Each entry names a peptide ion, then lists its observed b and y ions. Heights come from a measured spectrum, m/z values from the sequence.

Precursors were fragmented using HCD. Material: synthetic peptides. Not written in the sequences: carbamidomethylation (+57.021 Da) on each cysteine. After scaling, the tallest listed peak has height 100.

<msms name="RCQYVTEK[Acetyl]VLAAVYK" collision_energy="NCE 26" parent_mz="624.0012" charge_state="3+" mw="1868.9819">
<peaks>
  <pt mz="147.113" intensity="13" ion="y(1)"/>
  <pt mz="304.634" intensity="8" ion="b(4)²⁺"/>
  <pt mz="310.176" intensity="26" ion="y(2)"/>
  <pt mz="332.705" intensity="2" ion="y(6)²⁺"/>
  <pt mz="354.168" intensity="6" ion="b(5)²⁺"/>
  <pt mz="382.239" intensity="2" ion="y(7)²⁺"/>
  <pt mz="404.692" intensity="19" ion="b(6)²⁺"/>
  <pt mz="409.245" intensity="8" ion="y(3)"/>
  <pt mz="445.198" intensity="17" ion="b(3)"/>
  <pt mz="467.292" intensity="14" ion="y(8)²⁺"/>
  <pt mz="480.282" intensity="20" ion="y(4)"/>
  <pt mz="531.813" intensity="7" ion="y(9)²⁺"/>
  <pt mz="551.319" intensity="45" ion="y(5)"/>
  <pt mz="554.266" intensity="41" ion="b(8)²⁺"/>
  <pt mz="582.337" intensity="18" ion="y(10)²⁺"/>
  <pt mz="603.800" intensity="20" ion="b(9)²⁺"/>
  <pt mz="608.261" intensity="45" ion="b(4)"/>
  <pt mz="660.342" intensity="18" ion="b(10)²⁺"/>
  <pt mz="664.403" intensity="100" ion="y(6)"/>
  <pt mz="695.861" intensity="12" ion="b(11)²⁺"/>
  <pt mz="707.329" intensity="62" ion="b(5)"/>
  <pt mz="731.380" intensity="9" ion="b(12)²⁺"/>
  <pt mz="763.471" intensity="85" ion="y(7)"/>
  <pt mz="808.377" intensity="24" ion="b(6)"/>
  <pt mz="933.577" intensity="43" ion="y(8)"/>
  <pt mz="937.420" intensity="24" ion="b(7)"/>
  <pt mz="1062.619" intensity="20" ion="y(9)"/>
  <pt mz="1107.525" intensity="27" ion="b(8)"/>
  <pt mz="1163.667" intensity="27" ion="y(10)"/>
  <pt mz="1206.594" intensity="11" ion="b(9)"/>
</peaks>
</msms>

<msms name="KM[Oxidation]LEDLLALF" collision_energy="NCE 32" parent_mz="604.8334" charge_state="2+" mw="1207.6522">
<peaks>
  <pt mz="166.086" intensity="35" ion="y(1)"/>
  <pt mz="276.138" intensity="1" ion="b(2)"/>
  <pt mz="279.170" intensity="44" ion="y(2)"/>
  <pt mz="350.207" intensity="2" ion="y(3)"/>
  <pt mz="373.691" intensity="4" ion="b(6)²⁺"/>
  <pt mz="389.222" intensity="2" ion="b(3)"/>
  <pt mz="430.233" intensity="8" ion="b(7)²⁺"/>
  <pt mz="465.752" intensity="4" ion="b(8)²⁺"/>
  <pt mz="518.264" intensity="3" ion="b(4)"/>
  <pt mz="633.291" intensity="11" ion="b(5)"/>
  <pt mz="746.375" intensity="62" ion="b(6)"/>
  <pt mz="859.459" intensity="48" ion="b(7)"/>
  <pt mz="930.496" intensity="100" ion="b(8)"/>
  <pt mz="1043.581" intensity="9" ion="b(9)"/>
</peaks>
</msms>

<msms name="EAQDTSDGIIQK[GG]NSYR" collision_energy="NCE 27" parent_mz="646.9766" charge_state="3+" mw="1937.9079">
<peaks>
  <pt mz="175.119" intensity="14" ion="y(1)"/>
  <pt mz="201.087" intensity="12" ion="b(2)"/>
  <pt mz="329.146" intensity="9" ion="b(3)"/>
  <pt mz="338.182" intensity="11" ion="y(2)"/>
  <pt mz="391.201" intensity="24" ion="y(5)²⁺"/>
  <pt mz="425.214" intensity="24" ion="y(3)"/>
  <pt mz="444.173" intensity="4" ion="b(4)"/>
  <pt mz="455.230" intensity="27" ion="y(6)²⁺"/>
  <pt mz="511.773" intensity="66" ion="y(7)²⁺"/>
  <pt mz="539.257" intensity="58" ion="y(4)"/>
  <pt mz="568.315" intensity="5" ion="y(8)²⁺"/>
  <pt mz="596.825" intensity="31" ion="y(9)²⁺"/>
  <pt mz="654.339" intensity="32" ion="y(10)²⁺"/>
  <pt mz="697.855" intensity="80" ion="y(11)²⁺"/>
  <pt mz="747.279" intensity="2" ion="b(7)"/>
  <pt mz="748.379" intensity="63" ion="y(12)²⁺"/>
  <pt mz="781.395" intensity="68" ion="y(5)"/>
  <pt mz="804.301" intensity="7" ion="b(8)"/>
  <pt mz="805.892" intensity="95" ion="y(13)²⁺"/>
  <pt mz="869.921" intensity="17" ion="y(14)²⁺"/>
  <pt mz="905.440" intensity="7" ion="y(15)²⁺"/>
  <pt mz="909.454" intensity="100" ion="y(6)"/>
  <pt mz="917.385" intensity="9" ion="b(9)"/>
  <pt mz="1022.538" intensity="88" ion="y(7)"/>
  <pt mz="1135.622" intensity="4" ion="y(8)"/>
  <pt mz="1192.643" intensity="10" ion="y(9)"/>
  <pt mz="1307.670" intensity="3" ion="y(10)"/>
  <pt mz="1394.702" intensity="3" ion="y(11)"/>
</peaks>
</msms>

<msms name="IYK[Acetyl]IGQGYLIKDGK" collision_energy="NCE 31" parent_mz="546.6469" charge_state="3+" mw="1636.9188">
<peaks>
  <pt mz="147.113" intensity="3" ion="y(1)"/>
  <pt mz="204.134" intensity="39" ion="y(2)"/>
  <pt mz="277.155" intensity="16" ion="b(2)"/>
  <pt mz="319.161" intensity="24" ion="y(3)"/>
  <pt mz="447.256" intensity="100" ion="y(4)"/>
  <pt mz="511.287" intensity="3" ion="y(9)²⁺"/>
  <pt mz="539.798" intensity="41" ion="y(10)²⁺"/>
  <pt mz="560.340" intensity="38" ion="y(5)"/>
  <pt mz="596.342" intensity="47" ion="b(10)²⁺"/>
  <pt mz="673.424" intensity="29" ion="y(6)"/>
  <pt mz="681.393" intensity="58" ion="y(12)²⁺"/>
  <pt mz="745.424" intensity="2" ion="b(6)"/>
  <pt mz="762.925" intensity="40" ion="y(13)²⁺"/>
  <pt mz="802.446" intensity="11" ion="b(7)"/>
  <pt mz="836.488" intensity="11" ion="y(7)"/>
  <pt mz="893.509" intensity="36" ion="y(8)"/>
  <pt mz="965.509" intensity="3" ion="b(8)"/>
  <pt mz="1078.593" intensity="55" ion="b(9)"/>
  <pt mz="1191.673" intensity="20" ion="y(11)"/>
</peaks>
</msms>

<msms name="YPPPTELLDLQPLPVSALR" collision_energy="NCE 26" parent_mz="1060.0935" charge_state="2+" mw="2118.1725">
<peaks>
  <pt mz="175.119" intensity="3" ion="y(1)"/>
  <pt mz="261.123" intensity="21" ion="b(2)"/>
  <pt mz="358.176" intensity="4" ion="b(3)"/>
  <pt mz="446.272" intensity="2" ion="y(4)"/>
  <pt mz="642.393" intensity="9" ion="y(6)"/>
  <pt mz="685.319" intensity="3" ion="b(6)"/>
  <pt mz="798.403" intensity="4" ion="b(7)"/>
  <pt mz="852.530" intensity="24" ion="y(8)"/>
  <pt mz="911.487" intensity="5" ion="b(8)"/>
  <pt mz="930.035" intensity="100" ion="y(17)²⁺"/>
  <pt mz="978.562" intensity="46" ion="y(18)²⁺"/>
  <pt mz="980.589" intensity="9" ion="y(9)"/>
  <pt mz="1026.514" intensity="10" ion="b(9)"/>
  <pt mz="1093.673" intensity="14" ion="y(10)"/>
  <pt mz="1139.598" intensity="5" ion="b(10)"/>
  <pt mz="1208.700" intensity="7" ion="y(11)"/>
  <pt mz="1267.657" intensity="9" ion="b(11)"/>
  <pt mz="1321.784" intensity="4" ion="y(12)"/>
  <pt mz="1434.868" intensity="3" ion="y(13)"/>
  <pt mz="1477.794" intensity="2" ion="b(13)"/>
  <pt mz="1762.011" intensity="2" ion="y(16)"/>
  <pt mz="1859.064" intensity="9" ion="y(17)"/>
</peaks>
</msms>

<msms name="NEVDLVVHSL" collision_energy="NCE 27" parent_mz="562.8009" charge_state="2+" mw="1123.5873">
<peaks>
  <pt mz="132.102" intensity="27" ion="y(1)"/>
  <pt mz="219.134" intensity="12" ion="y(2)"/>
  <pt mz="244.093" intensity="93" ion="b(2)"/>
  <pt mz="343.161" intensity="27" ion="b(3)"/>
  <pt mz="356.193" intensity="32" ion="y(3)"/>
  <pt mz="455.261" intensity="31" ion="y(4)"/>
  <pt mz="458.188" intensity="12" ion="b(4)"/>
  <pt mz="497.254" intensity="9" ion="b(9)²⁺"/>
  <pt mz="554.330" intensity="38" ion="y(5)"/>
  <pt mz="667.414" intensity="18" ion="y(6)"/>
  <pt mz="670.341" intensity="9" ion="b(6)"/>
  <pt mz="782.441" intensity="89" ion="y(7)"/>
  <pt mz="881.509" intensity="100" ion="y(8)"/>
</peaks>
</msms>

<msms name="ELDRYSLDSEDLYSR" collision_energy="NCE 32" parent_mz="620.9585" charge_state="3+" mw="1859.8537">
<peaks>
  <pt mz="175.119" intensity="13" ion="y(1)"/>
  <pt mz="243.134" intensity="3" ion="b(2)"/>
  <pt mz="262.151" intensity="26" ion="y(2)"/>
  <pt mz="269.653" intensity="2" ion="y(4)²⁺"/>
  <pt mz="358.161" intensity="1" ion="b(3)"/>
  <pt mz="425.214" intensity="76" ion="y(3)"/>
  <pt mz="435.204" intensity="1" ion="y(7)²⁺"/>
  <pt mz="514.262" intensity="4" ion="b(4)"/>
  <pt mz="538.298" intensity="58" ion="y(4)"/>
  <pt mz="540.254" intensity="1" ion="b(9)²⁺"/>
  <pt mz="653.325" intensity="100" ion="y(5)"/>
  <pt mz="677.325" intensity="4" ion="b(5)"/>
  <pt mz="752.357" intensity="4" ion="y(12)²⁺"/>
  <pt mz="764.357" intensity="28" ion="b(6)"/>
  <pt mz="782.368" intensity="26" ion="y(6)"/>
  <pt mz="809.871" intensity="19" ion="y(13)²⁺"/>
  <pt mz="866.413" intensity="3" ion="y(14)²⁺"/>
  <pt mz="869.400" intensity="38" ion="y(7)"/>
  <pt mz="877.441" intensity="11" ion="b(7)"/>
  <pt mz="984.427" intensity="29" ion="y(8)"/>
  <pt mz="992.468" intensity="21" ion="b(8)"/>
  <pt mz="1079.500" intensity="7" ion="b(9)"/>
  <pt mz="1097.511" intensity="2" ion="y(9)"/>
  <pt mz="1208.543" intensity="1" ion="b(10)"/>
  <pt mz="1323.570" intensity="7" ion="b(11)"/>
</peaks>
</msms>

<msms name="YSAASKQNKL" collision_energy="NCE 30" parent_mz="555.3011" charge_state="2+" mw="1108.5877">
<peaks>
  <pt mz="132.102" intensity="10" ion="y(1)"/>
  <pt mz="251.103" intensity="96" ion="b(2)"/>
  <pt mz="260.197" intensity="15" ion="y(2)"/>
  <pt mz="322.140" intensity="33" ion="b(3)"/>
  <pt mz="374.240" intensity="13" ion="y(3)"/>
  <pt mz="393.177" intensity="18" ion="b(4)"/>
  <pt mz="394.735" intensity="15" ion="y(7)²⁺"/>
  <pt mz="430.253" intensity="64" ion="y(8)²⁺"/>
  <pt mz="473.769" intensity="100" ion="y(9)²⁺"/>
  <pt mz="489.754" intensity="18" ion="b(9)²⁺"/>
  <pt mz="717.425" intensity="53" ion="y(6)"/>
  <pt mz="788.462" intensity="53" ion="y(7)"/>
  <pt mz="859.500" intensity="62" ion="y(8)"/>
  <pt mz="946.532" intensity="32" ion="y(9)"/>
</peaks>
</msms>

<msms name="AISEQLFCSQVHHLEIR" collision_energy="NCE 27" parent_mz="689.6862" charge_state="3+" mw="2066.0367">
<peaks>
  <pt mz="175.119" intensity="3" ion="y(1)"/>
  <pt mz="185.128" intensity="24" ion="b(2)"/>
  <pt mz="272.160" intensity="7" ion="b(3)"/>
  <pt mz="288.203" intensity="9" ion="y(2)"/>
  <pt mz="401.203" intensity="2" ion="b(4)"/>
  <pt mz="402.727" intensity="1" ion="y(6)²⁺"/>
  <pt mz="417.246" intensity="3" ion="y(3)"/>
  <pt mz="516.291" intensity="1" ion="y(8)²⁺"/>
  <pt mz="529.262" intensity="5" ion="b(5)"/>
  <pt mz="530.330" intensity="4" ion="y(4)"/>
  <pt mz="559.807" intensity="6" ion="y(9)²⁺"/>
  <pt mz="639.822" intensity="22" ion="y(10)²⁺"/>
  <pt mz="642.346" intensity="3" ion="b(6)"/>
  <pt mz="667.389" intensity="8" ion="y(5)"/>
  <pt mz="713.356" intensity="53" ion="y(11)²⁺"/>
  <pt mz="769.898" intensity="40" ion="y(12)²⁺"/>
  <pt mz="804.448" intensity="9" ion="y(6)"/>
  <pt mz="825.906" intensity="12" ion="b(14)²⁺"/>
  <pt mz="833.928" intensity="25" ion="y(13)²⁺"/>
  <pt mz="890.428" intensity="3" ion="b(15)²⁺"/>
  <pt mz="898.449" intensity="14" ion="y(14)²⁺"/>
  <pt mz="903.516" intensity="3" ion="y(7)"/>
  <pt mz="941.965" intensity="100" ion="y(15)²⁺"/>
  <pt mz="1031.574" intensity="1" ion="y(8)"/>
  <pt mz="1118.607" intensity="2" ion="y(9)"/>
  <pt mz="1278.637" intensity="3" ion="y(10)"/>
  <pt mz="1425.706" intensity="1" ion="y(11)"/>
</peaks>
</msms>

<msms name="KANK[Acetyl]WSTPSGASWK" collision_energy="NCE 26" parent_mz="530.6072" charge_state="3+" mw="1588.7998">
<peaks>
  <pt mz="147.113" intensity="3" ion="y(1)"/>
  <pt mz="242.648" intensity="1" ion="b(4)²⁺"/>
  <pt mz="314.182" intensity="2" ion="b(3)"/>
  <pt mz="333.192" intensity="2" ion="y(2)"/>
  <pt mz="335.687" intensity="17" ion="b(5)²⁺"/>
  <pt mz="366.687" intensity="100" ion="y(7)²⁺"/>
  <pt mz="379.203" intensity="3" ion="b(6)²⁺"/>
  <pt mz="417.211" intensity="8" ion="y(8)²⁺"/>
  <pt mz="420.224" intensity="3" ion="y(3)"/>
  <pt mz="484.288" intensity="17" ion="b(4)"/>
  <pt mz="491.261" intensity="2" ion="y(4)"/>
  <pt mz="521.769" intensity="1" ion="b(9)²⁺"/>
  <pt mz="548.283" intensity="13" ion="y(5)"/>
  <pt mz="635.315" intensity="24" ion="y(6)"/>
  <pt mz="670.367" intensity="32" ion="b(5)"/>
  <pt mz="722.354" intensity="2" ion="b(13)²⁺"/>
  <pt mz="732.367" intensity="100" ion="y(7)"/>
  <pt mz="757.399" intensity="11" ion="b(6)"/>
  <pt mz="833.415" intensity="9" ion="y(8)"/>
  <pt mz="858.447" intensity="28" ion="b(7)"/>
  <pt mz="920.447" intensity="5" ion="y(9)"/>
</peaks>
</msms>